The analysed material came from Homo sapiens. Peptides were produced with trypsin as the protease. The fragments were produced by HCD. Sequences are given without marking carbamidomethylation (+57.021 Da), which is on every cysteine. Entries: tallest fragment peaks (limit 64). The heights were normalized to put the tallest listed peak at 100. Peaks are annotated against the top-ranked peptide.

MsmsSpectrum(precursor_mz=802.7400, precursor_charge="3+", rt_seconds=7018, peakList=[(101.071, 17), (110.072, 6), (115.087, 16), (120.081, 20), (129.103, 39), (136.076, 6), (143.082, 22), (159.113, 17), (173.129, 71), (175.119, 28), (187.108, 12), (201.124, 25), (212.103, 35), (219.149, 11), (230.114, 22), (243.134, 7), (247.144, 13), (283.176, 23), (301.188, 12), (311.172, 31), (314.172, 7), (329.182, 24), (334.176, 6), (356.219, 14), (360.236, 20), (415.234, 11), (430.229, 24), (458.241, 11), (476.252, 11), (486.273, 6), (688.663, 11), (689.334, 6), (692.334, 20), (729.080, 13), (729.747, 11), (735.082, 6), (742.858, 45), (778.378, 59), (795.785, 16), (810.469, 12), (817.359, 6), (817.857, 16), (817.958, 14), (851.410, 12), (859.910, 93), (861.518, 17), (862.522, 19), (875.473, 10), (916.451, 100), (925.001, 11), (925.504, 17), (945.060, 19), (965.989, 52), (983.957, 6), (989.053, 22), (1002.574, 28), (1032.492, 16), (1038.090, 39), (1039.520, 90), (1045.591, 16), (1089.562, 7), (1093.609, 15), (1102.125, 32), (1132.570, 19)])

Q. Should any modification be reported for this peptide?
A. The answer is no.

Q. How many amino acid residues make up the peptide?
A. Number of residues: 22.

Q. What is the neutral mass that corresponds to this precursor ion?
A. Neutral mass = 3 × (m/z − 1.00728) = 2405.198 Da.

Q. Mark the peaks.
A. 175.12: y1 +R | 360.24: y3 +GK | 692.33: y12^2 | 742.86: y13^2 +T | 778.38: y14^2 +A | 859.91: y15^2 +Y | 916.45: y16^2 +L | 965.99: y17^2 +V | 1039.52: y18^2 +F | 1132.57: y20^2 +SV | 143.08: b2 +AA | 230.11: b3 +S | 329.18: b4 +V | 476.25: b5 +F | 212.10: b3-H2O | 311.17: b4-H2O | 458.24: b5-H2O | 115.09: a2 | 301.19: a4 | 159.11: internal SV-CO | 187.11: internal SV | 219.15: internal VF-CO | 247.14: internal VF | 334.18: internal SVF | 120.08: immonium F | 136.08: immonium Y

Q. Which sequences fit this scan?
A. AASVFVLYATSCANNFAMKGKR, probability 99%

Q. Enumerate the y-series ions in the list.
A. y1, y3, y12, y13, y14, y15, y16, y17, y18 and y20.

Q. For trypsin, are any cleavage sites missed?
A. 2, on the C-terminal side of K19 and K21.

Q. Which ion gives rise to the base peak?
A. The ion y16^2 accounts for m/z 916.451: the last 16 residues (LYATSCANNFAMKGKR), charge 2+.

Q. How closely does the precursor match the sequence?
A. The calculated m/z is 802.7401, so the error is -0.1 ppm.